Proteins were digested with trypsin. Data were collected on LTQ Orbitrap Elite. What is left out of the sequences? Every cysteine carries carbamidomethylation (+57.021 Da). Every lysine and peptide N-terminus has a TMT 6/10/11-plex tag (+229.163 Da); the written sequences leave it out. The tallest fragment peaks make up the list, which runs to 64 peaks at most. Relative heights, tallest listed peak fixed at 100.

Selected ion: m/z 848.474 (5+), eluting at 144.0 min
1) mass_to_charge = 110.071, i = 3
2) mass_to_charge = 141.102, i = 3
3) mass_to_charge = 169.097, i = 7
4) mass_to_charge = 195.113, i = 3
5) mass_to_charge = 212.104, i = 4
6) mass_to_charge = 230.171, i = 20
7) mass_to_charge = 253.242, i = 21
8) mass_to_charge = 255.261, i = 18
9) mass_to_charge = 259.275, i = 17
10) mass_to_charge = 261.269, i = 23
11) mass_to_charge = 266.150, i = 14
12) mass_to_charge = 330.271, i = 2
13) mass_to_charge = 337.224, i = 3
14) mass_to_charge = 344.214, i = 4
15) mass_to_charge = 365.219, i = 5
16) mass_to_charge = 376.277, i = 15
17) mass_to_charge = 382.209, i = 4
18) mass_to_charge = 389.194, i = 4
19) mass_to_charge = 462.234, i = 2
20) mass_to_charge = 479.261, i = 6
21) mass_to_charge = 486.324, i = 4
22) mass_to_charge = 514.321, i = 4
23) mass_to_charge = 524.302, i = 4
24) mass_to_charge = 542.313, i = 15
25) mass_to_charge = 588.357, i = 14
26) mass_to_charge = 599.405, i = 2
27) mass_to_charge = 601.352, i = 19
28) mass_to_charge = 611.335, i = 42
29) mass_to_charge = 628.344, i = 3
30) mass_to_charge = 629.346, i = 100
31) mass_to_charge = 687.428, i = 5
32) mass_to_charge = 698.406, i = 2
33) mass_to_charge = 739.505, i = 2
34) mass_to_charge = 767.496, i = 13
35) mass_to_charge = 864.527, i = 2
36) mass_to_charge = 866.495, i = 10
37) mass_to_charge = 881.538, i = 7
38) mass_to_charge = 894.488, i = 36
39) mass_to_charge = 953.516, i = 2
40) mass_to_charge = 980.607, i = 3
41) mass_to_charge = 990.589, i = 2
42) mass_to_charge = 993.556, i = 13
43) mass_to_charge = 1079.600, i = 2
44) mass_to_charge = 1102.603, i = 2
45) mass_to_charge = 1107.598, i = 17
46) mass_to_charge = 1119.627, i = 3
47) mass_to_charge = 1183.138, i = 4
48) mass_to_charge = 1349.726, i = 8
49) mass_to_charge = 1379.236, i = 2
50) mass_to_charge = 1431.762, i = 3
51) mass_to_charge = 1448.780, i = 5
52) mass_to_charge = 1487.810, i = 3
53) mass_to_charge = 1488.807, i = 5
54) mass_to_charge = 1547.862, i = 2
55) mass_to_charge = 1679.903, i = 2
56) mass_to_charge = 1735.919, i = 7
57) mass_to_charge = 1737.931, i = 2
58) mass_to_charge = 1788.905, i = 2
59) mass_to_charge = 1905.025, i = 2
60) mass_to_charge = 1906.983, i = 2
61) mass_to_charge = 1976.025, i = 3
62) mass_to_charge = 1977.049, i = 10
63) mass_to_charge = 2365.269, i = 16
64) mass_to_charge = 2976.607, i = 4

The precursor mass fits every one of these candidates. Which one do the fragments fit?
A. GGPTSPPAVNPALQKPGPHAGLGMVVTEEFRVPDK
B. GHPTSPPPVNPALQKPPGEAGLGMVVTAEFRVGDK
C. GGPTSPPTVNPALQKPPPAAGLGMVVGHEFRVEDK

Answer A: GGPTSPPAVNPALQKPGPHAGLGMVVTEEFRVPDK. Matching the b and y ions to the spectrum gives 19 for A, 3 for B and 4 for C.

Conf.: almost certain
Annotation: 376.28 -> y1, 588.36 -> y3, 687.43 -> y4, 990.59 -> y6, 1119.63 -> y7, 1349.73 -> y9, 1448.78 -> y10, 1547.86 -> y11, 1735.92 -> y13, 953.52 -> y15++, 1977.05 -> y16, 2365.27 -> y20, 1183.14 -> y20++, 344.21 -> b2, 542.31 -> b4, 629.35 -> b5, 894.49 -> b8, 993.56 -> b9, 1107.60 -> b10, 1102.60 -> y7-NH3, 1431.76 -> y10-NH3, 524.30 -> b4-H2O, 611.34 -> b5-H2O, 514.32 -> a4, 601.35 -> a5, 866.50 -> a8, 1079.60 -> a10, 141.10 -> int PA-CO, 169.10 -> int PA, 195.11 -> int PP, 212.10 -> int NP, 266.15 -> int PPA, 365.22 -> int PPAV, 382.21 -> int PAVN, 389.19 -> int PGPH, 479.26 -> int PPAVN, 486.32 -> int QK, 599.41 -> int LQK, 767.50 -> int PALQK, 110.07 -> H immonium, 230.17 -> intact tag